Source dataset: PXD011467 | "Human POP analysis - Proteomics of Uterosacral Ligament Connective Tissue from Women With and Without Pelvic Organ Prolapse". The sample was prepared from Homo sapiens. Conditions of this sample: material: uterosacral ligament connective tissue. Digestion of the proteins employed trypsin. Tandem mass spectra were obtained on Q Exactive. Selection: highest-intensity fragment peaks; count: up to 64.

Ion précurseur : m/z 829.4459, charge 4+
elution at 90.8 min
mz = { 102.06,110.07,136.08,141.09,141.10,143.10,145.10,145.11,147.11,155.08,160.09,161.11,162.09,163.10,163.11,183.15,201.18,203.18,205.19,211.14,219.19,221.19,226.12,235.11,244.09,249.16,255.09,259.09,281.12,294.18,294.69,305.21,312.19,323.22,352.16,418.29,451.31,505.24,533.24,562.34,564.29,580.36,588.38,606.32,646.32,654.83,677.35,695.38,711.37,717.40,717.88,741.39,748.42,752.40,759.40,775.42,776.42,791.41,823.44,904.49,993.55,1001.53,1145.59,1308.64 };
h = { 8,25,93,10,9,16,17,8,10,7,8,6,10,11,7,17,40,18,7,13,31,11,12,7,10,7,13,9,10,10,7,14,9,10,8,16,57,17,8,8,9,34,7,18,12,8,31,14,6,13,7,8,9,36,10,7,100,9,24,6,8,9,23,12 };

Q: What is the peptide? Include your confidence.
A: [iTRAQ8plex]-WDAVPGASGYLILYAPLTEGLAGDEK[iTRAQ8plex] (prob. 0.99)

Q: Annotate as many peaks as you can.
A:
mz,ion
102.06,immonium E
136.08,immonium Y
155.08,internal PG
183.15,internal PL-CO
211.14,internal PL
226.12,internal PGA
235.11,internal YA
244.09,internal AGD
294.18,internal PLT-H2O
305.21,tag ion
312.19,internal PLT
451.31,y(1)
533.24,internal PGASGY
562.34,y(2)-H2O
580.36,y(2)
606.32,b(2)
677.35,b(3)
695.38,y(3)
752.40,y(4)
776.42,b(4)
823.44,y(5)
993.55,y(7)
1001.53,b(7)
1145.59,b(9)
1308.64,b(10)

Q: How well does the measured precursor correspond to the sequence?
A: The expected m/z is 829.4497, making the error -4.5 ppm.

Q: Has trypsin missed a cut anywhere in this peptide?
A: None.